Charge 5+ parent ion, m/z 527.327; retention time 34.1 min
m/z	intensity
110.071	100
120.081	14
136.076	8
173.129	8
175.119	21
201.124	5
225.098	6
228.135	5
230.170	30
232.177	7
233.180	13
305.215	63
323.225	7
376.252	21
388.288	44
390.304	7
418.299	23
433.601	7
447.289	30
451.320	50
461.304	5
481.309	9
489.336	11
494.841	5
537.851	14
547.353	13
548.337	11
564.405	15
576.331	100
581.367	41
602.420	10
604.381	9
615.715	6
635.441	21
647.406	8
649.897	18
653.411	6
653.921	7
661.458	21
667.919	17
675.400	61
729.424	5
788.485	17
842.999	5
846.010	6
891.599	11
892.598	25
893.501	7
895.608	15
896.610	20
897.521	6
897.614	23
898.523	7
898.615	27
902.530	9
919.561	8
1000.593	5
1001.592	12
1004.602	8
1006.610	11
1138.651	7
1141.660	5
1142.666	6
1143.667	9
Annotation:
| m/z | ion |
|---|---|
| 451.320 | y1 +K[+304.2071] |
| 564.405 | y2 +L |
| 661.458 | y3 +P |
| 481.309 | y6^2 +SGR |
| 537.851 | y7^2 +L |
| 581.367 | y8^2 +S |
| 649.897 | y9^2 +H |
| 433.601 | y9^3 |
| 615.715 | y11^3 +NK[+304.2071] |
| 653.411 | y12^3 +L |
| 376.252 | b1 +[+304.2071]-A |
| 447.289 | b2 +A |
| 576.331 | b3 +E |
| 675.400 | b4 +V |
| 788.485 | b5 +L |
| 902.530 | b6 +N |
| 667.919 | b7^2 +K[+304.2071] |
| 548.337 | a3 |
| 647.406 | a4 |
| 173.129 | SL-CO internal |
| 201.124 | SL internal |
| 225.098 | HS internal |
| 228.135 | LN internal |
| 547.353 | NK[+304.2071] internal |
| 110.071 | H immonium |
| 305.215 | cleaved tag |
Candidate: [+304.2071]-AAEVLNK[+304.2071]HSLSGRPLK[+304.2071]
Probability: 99%
Also possible: none
Elemental formula: C99[13C]21H205N27[15N]6O31
Intensity explained: 58%
Cleavages seen: 13 of 15
Measured neutral mass: 2631.599 Da
Order not fixed by the main ion series: S11-R13

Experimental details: Sample source (organism): Homo sapiens. Experimental condition: strain: LNCaP; material: nuclear lysate. Protein cleavage by trypsin. Spectra from Orbitrap Exploris 480, fragmentation method HCD.